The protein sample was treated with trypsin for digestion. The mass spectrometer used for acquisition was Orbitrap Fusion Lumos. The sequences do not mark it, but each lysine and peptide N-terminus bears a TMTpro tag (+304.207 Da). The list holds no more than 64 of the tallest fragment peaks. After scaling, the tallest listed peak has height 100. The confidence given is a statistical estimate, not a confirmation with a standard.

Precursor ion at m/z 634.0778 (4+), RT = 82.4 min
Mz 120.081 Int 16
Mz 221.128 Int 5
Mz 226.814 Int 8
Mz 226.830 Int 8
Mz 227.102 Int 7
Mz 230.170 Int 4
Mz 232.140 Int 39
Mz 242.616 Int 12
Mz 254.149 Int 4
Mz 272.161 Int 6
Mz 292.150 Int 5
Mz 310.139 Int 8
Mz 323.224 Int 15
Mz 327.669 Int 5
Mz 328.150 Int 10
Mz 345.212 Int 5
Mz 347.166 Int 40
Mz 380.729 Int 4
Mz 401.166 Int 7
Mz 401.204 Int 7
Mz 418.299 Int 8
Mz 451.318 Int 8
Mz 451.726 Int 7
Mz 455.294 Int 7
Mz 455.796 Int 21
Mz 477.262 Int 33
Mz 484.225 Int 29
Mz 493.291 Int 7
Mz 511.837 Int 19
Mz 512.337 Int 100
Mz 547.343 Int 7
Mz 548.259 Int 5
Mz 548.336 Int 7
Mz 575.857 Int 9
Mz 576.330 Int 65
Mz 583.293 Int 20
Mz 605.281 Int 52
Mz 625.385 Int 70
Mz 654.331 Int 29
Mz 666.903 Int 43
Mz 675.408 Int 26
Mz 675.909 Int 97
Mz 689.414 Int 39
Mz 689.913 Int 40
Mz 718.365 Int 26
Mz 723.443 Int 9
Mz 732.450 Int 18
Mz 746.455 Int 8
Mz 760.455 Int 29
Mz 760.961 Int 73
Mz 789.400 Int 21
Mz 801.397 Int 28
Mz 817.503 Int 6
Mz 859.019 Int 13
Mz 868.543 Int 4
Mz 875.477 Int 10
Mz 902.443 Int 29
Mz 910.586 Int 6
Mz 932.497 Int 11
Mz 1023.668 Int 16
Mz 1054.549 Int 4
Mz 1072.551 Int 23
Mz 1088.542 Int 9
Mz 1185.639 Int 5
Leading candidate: GDVLADGPSTDLGELALGQNMR
Probability: 99%
Modified residues: only the fixed ones | Error: +0.3 ppm | Intensity explained: 27% | Backbone bonds with an ion: 11 of 21 | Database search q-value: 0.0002 | Residues the ladder does not order: G1-D2, P8-L12, G13-L15, Q19-R22
Fragment annotation:
m/z 401.166: int. PSTD
m/z 477.262: b2
m/z 548.259: y4
m/z 548.336: a3
m/z 576.330: b3
m/z 605.281: y5
m/z 689.414: b4
m/z 718.365: y6
m/z 732.450: a5
m/z 760.455: b5
m/z 789.400: y7
m/z 801.397: y15^2
m/z 875.477: b6
m/z 932.497: b7
m/z 1088.542: y10